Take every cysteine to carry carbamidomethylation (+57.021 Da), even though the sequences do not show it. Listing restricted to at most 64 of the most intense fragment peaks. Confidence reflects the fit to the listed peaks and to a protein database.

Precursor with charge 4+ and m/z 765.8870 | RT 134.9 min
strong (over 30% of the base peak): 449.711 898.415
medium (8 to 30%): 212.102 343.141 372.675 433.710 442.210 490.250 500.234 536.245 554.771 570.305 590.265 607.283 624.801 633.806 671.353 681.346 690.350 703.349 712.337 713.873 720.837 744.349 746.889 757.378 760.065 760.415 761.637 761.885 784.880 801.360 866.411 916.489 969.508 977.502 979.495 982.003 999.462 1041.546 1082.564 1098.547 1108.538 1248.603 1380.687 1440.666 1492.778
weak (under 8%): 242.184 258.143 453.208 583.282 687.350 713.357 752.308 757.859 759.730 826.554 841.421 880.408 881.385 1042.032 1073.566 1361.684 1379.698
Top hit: LSDHHIYLEGTLLKPNMVTPGHACTQK
Assignment confidence: secure, 99%
PTMs: only the fixed ones | Chemical formula: C134H214N38O40S2 | Bond coverage: 19 of 26 | Order not shown by the fragments: L1-H4, P15-N16, C24-K27
Labelled peaks: {"536.245": "y4", "607.283": "y5", "744.349": "y6", "372.675": "y6 2+", "801.360": "y7", "898.415": "y8", "449.711": "y8 2+", "999.462": "y9", "500.234": "y9 2+", "1440.666": "y13", "720.837": "y13 2+", "784.880": "y14 2+", "841.421": "y15 2+", "453.208": "b4", "590.265": "b5", "703.349": "b6", "866.411": "b7", "433.710": "b7 2+", "979.495": "b8", "490.250": "b8 2+", "1108.538": "b9", "554.771": "b9 2+", "583.282": "b10 2+", "633.806": "b11 2+", "1379.698": "b12", "690.350": "b12 2+", "1492.778": "b13", "746.889": "b13 2+", "916.489": "b16 2+", "982.003": "b17 2+", "258.143": "y2-NH3", "880.408": "y8-H2O", "881.385": "y8-NH3", "1248.603": "b11-H2O", "624.801": "b11-H2O 2+", "1361.684": "b12-H2O", "681.346": "b12-H2O 2+", "761.637": "precursor-NH3 4+", "212.102": "internal PN", "242.184": "internal LK", "343.141": "internal PNM", "442.210": "internal PNMV", "761.885": "precursor-NH3 4+ isotope"}

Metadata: Source organism: Homo sapiens. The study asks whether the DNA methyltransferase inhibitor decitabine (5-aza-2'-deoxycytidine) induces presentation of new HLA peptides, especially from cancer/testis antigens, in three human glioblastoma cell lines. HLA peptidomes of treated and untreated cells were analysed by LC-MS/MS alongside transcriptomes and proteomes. Sample details: material: glioblastoma cell line cells. Peptide fragmentation: HCD.